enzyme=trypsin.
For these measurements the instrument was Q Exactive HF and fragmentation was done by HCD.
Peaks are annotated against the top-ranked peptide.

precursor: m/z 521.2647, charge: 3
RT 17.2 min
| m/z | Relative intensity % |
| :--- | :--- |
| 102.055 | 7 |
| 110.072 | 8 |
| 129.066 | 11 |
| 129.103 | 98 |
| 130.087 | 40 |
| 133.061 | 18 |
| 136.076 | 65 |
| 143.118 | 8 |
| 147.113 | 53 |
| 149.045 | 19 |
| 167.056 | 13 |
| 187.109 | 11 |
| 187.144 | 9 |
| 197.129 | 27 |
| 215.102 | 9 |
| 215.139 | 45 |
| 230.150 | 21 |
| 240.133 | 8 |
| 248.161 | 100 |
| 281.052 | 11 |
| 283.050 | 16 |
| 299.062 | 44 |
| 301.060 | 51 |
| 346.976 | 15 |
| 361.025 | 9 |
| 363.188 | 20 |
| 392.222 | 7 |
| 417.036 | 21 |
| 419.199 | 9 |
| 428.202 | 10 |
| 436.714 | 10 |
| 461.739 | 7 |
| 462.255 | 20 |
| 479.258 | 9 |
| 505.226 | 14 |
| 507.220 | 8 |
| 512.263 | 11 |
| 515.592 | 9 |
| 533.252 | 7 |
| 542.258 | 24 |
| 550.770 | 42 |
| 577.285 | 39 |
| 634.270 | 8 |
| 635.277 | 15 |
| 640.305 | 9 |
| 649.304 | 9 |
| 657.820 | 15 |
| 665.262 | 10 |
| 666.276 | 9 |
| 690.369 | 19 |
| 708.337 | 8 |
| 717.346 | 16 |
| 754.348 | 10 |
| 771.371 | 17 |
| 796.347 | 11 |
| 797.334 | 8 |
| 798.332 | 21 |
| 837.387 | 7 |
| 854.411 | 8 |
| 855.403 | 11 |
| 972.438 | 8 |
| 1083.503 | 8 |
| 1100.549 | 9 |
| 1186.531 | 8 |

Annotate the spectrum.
{"147.11": "y1 +K", "248.16": "y2 +T", "363.19": "y3 +D", "462.26": "y4 +V", "577.29": "y5 +D", "690.37": "y6 +L", "717.35": "y13^2+", "771.37": "b7", "436.71": "b8^2+ +T", "1100.55": "b10 +LD", "550.77": "b10^2+", "657.82": "b12^2+ +VD", "708.34": "b13^2+ +T", "129.10": "y1-H2O", "130.09": "y1-NH3", "240.13": "b2-H2O", "640.31": "b5-NH3", "754.35": "b7-NH3", "854.41": "b8-H2O", "855.40": "b8-NH3", "428.20": "b8-NH3^2+", "1083.50": "b10-NH3", "542.26": "b10-NH3^2+", "649.30": "b12-NH3^2+", "230.15": "a2", "515.59": "precursor-NH3^3+", "187.11": "int(DV-CO)", "187.14": "int(TL-CO)", "197.13": "int(TL-H2O)", "215.10": "int(DV)", "215.14": "int(TL)", "102.06": "E immonium"}

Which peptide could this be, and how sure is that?
KERENGGTLDVDTK
Conf.: near certain, 99%

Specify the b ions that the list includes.
b7, b8, b10, b12 and b13.

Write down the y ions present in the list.
y1, y2, y3, y4, y5, y6 and y13.